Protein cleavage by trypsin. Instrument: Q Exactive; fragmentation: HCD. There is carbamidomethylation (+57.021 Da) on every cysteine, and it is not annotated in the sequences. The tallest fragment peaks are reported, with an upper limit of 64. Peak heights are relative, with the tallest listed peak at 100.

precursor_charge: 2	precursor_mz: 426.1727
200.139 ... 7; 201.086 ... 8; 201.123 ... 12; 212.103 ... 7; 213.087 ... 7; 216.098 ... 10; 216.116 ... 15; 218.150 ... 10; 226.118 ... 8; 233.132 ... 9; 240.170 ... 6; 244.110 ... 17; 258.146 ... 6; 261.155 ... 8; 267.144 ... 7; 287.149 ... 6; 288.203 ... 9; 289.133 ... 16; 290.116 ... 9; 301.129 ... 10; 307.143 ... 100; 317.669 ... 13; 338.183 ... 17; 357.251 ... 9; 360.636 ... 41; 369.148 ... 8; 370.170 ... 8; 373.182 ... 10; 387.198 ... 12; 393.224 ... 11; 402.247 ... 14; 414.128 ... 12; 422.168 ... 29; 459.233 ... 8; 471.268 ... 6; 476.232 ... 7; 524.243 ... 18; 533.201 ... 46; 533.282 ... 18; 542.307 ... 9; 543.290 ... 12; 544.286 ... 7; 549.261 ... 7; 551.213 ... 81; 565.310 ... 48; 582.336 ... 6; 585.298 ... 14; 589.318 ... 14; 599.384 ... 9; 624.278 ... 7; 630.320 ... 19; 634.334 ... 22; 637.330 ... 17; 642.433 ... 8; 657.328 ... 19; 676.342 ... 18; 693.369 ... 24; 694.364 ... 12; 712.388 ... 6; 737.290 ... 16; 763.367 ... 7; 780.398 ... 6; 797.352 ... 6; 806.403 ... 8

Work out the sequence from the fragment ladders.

The precursor at m/z 426.1727 with charge 2+ has a neutral mass of 850.331 Da.

In the y series, reading runs from the C-terminus and begins at water plus a proton (19.018):
y2 307.143: +288.125 = a gap that could be C(+57.02) + K
y3 422.168: +115.025 = D
y4 551.213: +129.045 = E
y5 737.290: +186.077 = W
The gap from the last y ion to the whole peptide (MH+) is 114.05, which corresponds to perhaps N, or G + G

That gives (114.05 Da)WED(288.125 Da); these steps do not settle the rest.

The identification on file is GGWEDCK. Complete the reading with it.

Gap 114.05 -> GG (114.043)
Gap 288.125 -> C(+57.02)K (288.126)
The peptide's calculated mass is 850.328 Da.

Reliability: fairly high, 95%
Marked peaks: y(2)-H2O (289.133); y(2)-NH3 (290.116); b(3) (301.129); y(2) (307.143); y(5)-NH3++ (360.636); y(5)++ (369.148); y(3) (422.168); y(4)-H2O (533.201); y(4) (551.213); y(5) (737.290)